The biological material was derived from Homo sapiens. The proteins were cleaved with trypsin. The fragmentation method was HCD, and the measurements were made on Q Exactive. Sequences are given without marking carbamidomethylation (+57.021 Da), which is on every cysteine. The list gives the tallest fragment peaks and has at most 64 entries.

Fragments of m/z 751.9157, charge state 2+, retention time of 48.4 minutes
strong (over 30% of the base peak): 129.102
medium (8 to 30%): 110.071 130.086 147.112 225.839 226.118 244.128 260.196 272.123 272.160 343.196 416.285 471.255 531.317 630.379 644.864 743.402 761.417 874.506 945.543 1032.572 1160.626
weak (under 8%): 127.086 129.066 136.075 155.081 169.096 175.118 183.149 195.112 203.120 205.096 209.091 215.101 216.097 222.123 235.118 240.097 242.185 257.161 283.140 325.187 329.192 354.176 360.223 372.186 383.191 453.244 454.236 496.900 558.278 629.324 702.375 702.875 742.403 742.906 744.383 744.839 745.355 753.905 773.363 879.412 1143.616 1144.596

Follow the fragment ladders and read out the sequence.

The precursor appears at m/z 751.9157 with charge 2+; its neutral mass is 1501.817 Da.

From a start of water plus a proton (19.018), the y ions read from the C-terminal end:
y1 147.112: +128.094 = K
y2 260.196: +113.084 = L/I
y 416.285: +156.089 = possibly R, or G + V (order not shown)
y 531.317: +115.032 = a mass that would fit D
y 630.379: +99.062 = V
y 761.417: +131.038 = M
y 874.506: +113.089 = L/I
y 945.543: +71.037 = A
y 1032.572: +87.029 = S
y 1160.626: +128.054 = Q
Step from the last y ion to MH+: 342.20 = possibly R + W (order not shown)

The b ions, taken from the N-terminus, build up from a proton (1.007):
b2 215.101: +214.094 = possibly D + V (order not shown)
b3 343.196: +128.095 = K
b4 471.255: +128.059 = Q
b5 558.278: +87.023 = S
b6 629.324: +71.046 = A
b7 742.403: +113.079 = L/I

Putting the steps together: [gap 214.094]KQSALMV[gap 115.032][gap 156.089]LK. This is not a full sequence. L = Leu or Ile.

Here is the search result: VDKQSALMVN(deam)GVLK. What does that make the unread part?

214.094 Da is VD, whose residues add up to 214.095.
115.032 Da is N(deam), whose residues add up to 115.027.
156.089 Da is GV, whose residues add up to 156.090.
Total: 1501.817 Da calculated, 1501.817 Da from the precursor.

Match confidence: confident, 99%
Fragment annotation:
129.10: y1-H2O+
1032.57: y10+
260.20: y2+
147.11: y1+
416.29: y4+
244.13: int(DK)
644.86: y12++
471.26: b4+
743.40: precursor-NH3++
130.09: y1-NH3+
761.42: y7+
874.51: y8+
272.12: int(VN(deam)G)
1160.63: y11+
272.16: int(SAL)
343.20: b3+
630.38: y6+
531.32: y5+
945.54: y9+
453.24: b4-H2O+
742.91: precursor-H2O++
1143.62: y11-NH3+
325.19: b3-H2O+
215.10: b2+
702.88: y13++ M+1
629.32: b6+
558.28: b5+
372.19: int(DKQ)
742.40: b7+
454.24: b4-NH3+
257.16: int(KQ)
242.19: y2-H2O+
744.38: y7-NH3+
702.38: y13++
216.10: int(QS)